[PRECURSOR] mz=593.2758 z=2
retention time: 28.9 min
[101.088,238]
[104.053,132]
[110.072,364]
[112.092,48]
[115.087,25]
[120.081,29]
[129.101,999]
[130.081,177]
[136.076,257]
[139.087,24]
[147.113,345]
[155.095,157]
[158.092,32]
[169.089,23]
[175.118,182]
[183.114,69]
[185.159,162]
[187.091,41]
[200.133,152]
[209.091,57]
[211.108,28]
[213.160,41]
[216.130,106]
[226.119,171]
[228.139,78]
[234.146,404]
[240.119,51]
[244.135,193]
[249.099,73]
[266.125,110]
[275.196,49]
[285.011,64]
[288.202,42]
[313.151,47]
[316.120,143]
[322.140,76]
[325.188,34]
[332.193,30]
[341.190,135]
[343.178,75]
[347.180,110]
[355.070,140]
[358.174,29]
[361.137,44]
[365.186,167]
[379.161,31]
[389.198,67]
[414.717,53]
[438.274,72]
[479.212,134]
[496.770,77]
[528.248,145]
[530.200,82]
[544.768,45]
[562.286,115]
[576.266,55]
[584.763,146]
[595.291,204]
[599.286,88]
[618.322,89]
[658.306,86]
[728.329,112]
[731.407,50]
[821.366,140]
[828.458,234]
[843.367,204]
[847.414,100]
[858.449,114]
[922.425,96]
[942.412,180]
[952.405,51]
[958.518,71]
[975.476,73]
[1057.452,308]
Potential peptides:
  KDVDEAYMSK (99%)
Mods: none; Mass error: -1.1 ppm; Explained intensity: 40%; Cleavages seen: 7 of 9; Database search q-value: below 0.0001; Species: Gallus gallus; Measured neutral mass: 1184.537 Da
Marked peaks: {"immonium M": 104.053, "y1-18": 129.101, "immonium Y": 136.076, "y1": 147.113, "b2-18": 226.119, "y2": 234.146, "b3-18": 325.188, "y3-18": 347.180, "y3": 365.186, "y4": 528.248, "precursor-17^2": 584.763, "y5": 599.286, "b6": 658.306, "y6": 728.329, "b7": 821.366, "b8": 952.405, "y9": 1057.452}

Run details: The analysed material came from Gallus gallus. Conditions of this sample: strain: specific-pathogen-free White Leghorn; material: spleen; time: 4 days post-infection. Digestion was done with trypsin. What were the spectra measured on? Q Exactive.